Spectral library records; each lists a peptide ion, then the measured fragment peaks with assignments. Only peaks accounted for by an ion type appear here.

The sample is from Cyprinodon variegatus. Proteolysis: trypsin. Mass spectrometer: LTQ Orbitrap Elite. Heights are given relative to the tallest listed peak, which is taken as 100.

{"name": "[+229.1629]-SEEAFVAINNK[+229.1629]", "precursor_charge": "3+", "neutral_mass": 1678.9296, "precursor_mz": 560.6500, "data": [[120.081, 37, "Imm-F"], [230.170, 76, "tag ion"], [317.202, 5, "b1+"], [376.276, 48, "y1+"], [446.244, 9, "b2+"], [490.319, 13, "y2+"], [547.291, 10, "a3+"], [575.288, 47, "b3+"], [587.331, 9, "y3-NH3+"], [604.361, 56, "y3+"], [618.329, 12, "a4+"], [646.324, 100, "b4+"], [717.443, 10, "y4+"], [765.399, 25, "a5+"], [793.392, 88, "b5+"], [892.464, 17, "b6+"], [963.493, 10, "b7+"]]}
Certainty: very high

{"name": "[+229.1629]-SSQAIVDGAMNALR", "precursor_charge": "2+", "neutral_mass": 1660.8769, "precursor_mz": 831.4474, "data": [[104.053, 8, "Imm-M"], [158.093, 8, "y1-NH3+"], [175.119, 34, "y1+"], [230.170, 56, "tag ion"], [244.092, 6, "internal DGA"], [271.176, 7, "y2-NH3+"], [272.124, 6, "internal VDG"], [287.136, 4, "internal SQA"], [288.203, 5, "y2+"], [317.128, 6, "internal AMN"], [317.202, 17, "b1+"], [359.239, 5, "y3+"], [376.239, 11, "a2+"], [404.234, 10, "b2+"], [456.257, 8, "y4-NH3+"], [504.299, 14, "a3+"], [514.284, 4, "b3-H2O+"], [532.293, 27, "b3+"], [575.336, 15, "a4+"], [603.330, 53, "b4+"], [688.419, 7, "a5+"], [716.414, 36, "b5+"], [732.382, 100, "y7+"], [815.482, 6, "b6+"], [847.407, 7, "y8+"], [930.509, 16, "b7+"], [946.476, 14, "y9+"], [987.528, 12, "b8+"], [1058.565, 13, "b9+"], [1130.599, 7, "y11+"], [1661.884, 33, "parent+"]]}
Certainty: very high

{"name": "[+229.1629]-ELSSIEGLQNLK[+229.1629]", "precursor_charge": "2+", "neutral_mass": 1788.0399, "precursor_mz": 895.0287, "data": [[230.170, 100, "tag ion"], [300.155, 5, "internal IEG"], [331.218, 34, "a1+"], [359.212, 65, "b1+"], [376.275, 30, "y1+"], [444.302, 12, "a2+"], [472.296, 24, "b2+"], [489.360, 14, "y2+"], [531.333, 8, "a3+"], [559.329, 31, "b3+"], [603.403, 21, "y3+"], [618.365, 16, "a4+"], [628.349, 13, "b4-H2O+"], [646.361, 52, "b4+"], [713.448, 3, "y4-H2O+"], [714.432, 8, "y4-NH3+"], [731.458, 23, "y4+"], [759.446, 24, "b5+"], [844.543, 4, "y5+"], [888.486, 34, "b6+"], [901.563, 10, "y6+"], [945.508, 31, "b7+"], [1030.604, 21, "y7+"], [1058.585, 16, "b8+"], [1186.640, 9, "b9+"], [1300.688, 6, "b10+"], [1317.739, 5, "y10+"], [1789.033, 31, "parent+"]]}
Certainty: very high

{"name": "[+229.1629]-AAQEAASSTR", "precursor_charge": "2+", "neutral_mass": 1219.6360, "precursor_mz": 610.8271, "data": [[112.087, 8, "Imm-R-NH3"], [158.092, 15, "y1-NH3+"], [175.119, 49, "y1+"], [230.171, 74, "tag ion"], [259.140, 17, "y2-NH3+"], [273.213, 26, "a1+"], [276.167, 7, "y2+"], [301.208, 30, "b1+"], [329.146, 16, "internal AQE"], [344.249, 7, "a2+"], [346.172, 9, "y3-NH3+"], [372.245, 27, "b2+"], [400.183, 14, "internal AQEA"], [450.231, 6, "y4+"], [472.308, 7, "a3+"], [500.303, 34, "b3+"], [521.269, 11, "y5+"], [592.305, 26, "y6+"], [601.350, 14, "a4+"], [629.345, 81, "b4+"], [672.386, 6, "a5+"], [700.382, 45, "b5+"], [721.345, 9, "y7+"], [771.421, 17, "b6+"], [830.454, 5, "a7+"], [849.406, 12, "y8+"], [858.452, 6, "b7+"], [902.430, 5, "y9-H2O+"], [920.445, 28, "y9+"], [1220.642, 100, "parent+"]]}
Certainty: very high

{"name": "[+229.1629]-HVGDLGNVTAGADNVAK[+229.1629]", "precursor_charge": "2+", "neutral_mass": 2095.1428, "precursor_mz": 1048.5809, "data": [[110.071, 3, "Imm-H"], [230.170, 100, "tag ion"], [272.124, 2, "internal VGD"], [339.234, 24, "a1+"], [367.229, 61, "b1+"], [376.276, 24, "y1+"], [438.302, 8, "a2+"], [447.313, 21, "y2+"], [466.297, 21, "b2+"], [523.319, 6, "b3+"], [546.380, 6, "y3+"], [552.802, 2, "b9-H2O++"], [638.346, 44, "b4+"], [643.395, 2, "y4-NH3+"], [660.424, 16, "y4+"], [723.432, 2, "a5+"], [751.431, 7, "b5+"], [775.452, 5, "y5+"], [808.451, 7, "b6+"], [846.487, 3, "y6+"], [894.495, 4, "a7+"], [903.508, 9, "y7+"], [922.495, 29, "b7+"], [974.546, 6, "y8+"], [993.565, 6, "a8+"], [1021.564, 10, "b8+"], [1075.590, 8, "y9+"], [1104.598, 3, "b9-H2O+"], [1122.605, 4, "b9+"], [1174.653, 3, "y10+"], [1193.637, 4, "b10+"], [1250.659, 3, "b11+"], [1345.717, 2, "y12+"], [1458.793, 3, "y13+"], [1550.770, 3, "b14+"], [1631.837, 3, "b15-H2O+"], [1729.912, 4, "y16+"], [2096.135, 5, "parent+"]]}
Certainty: very high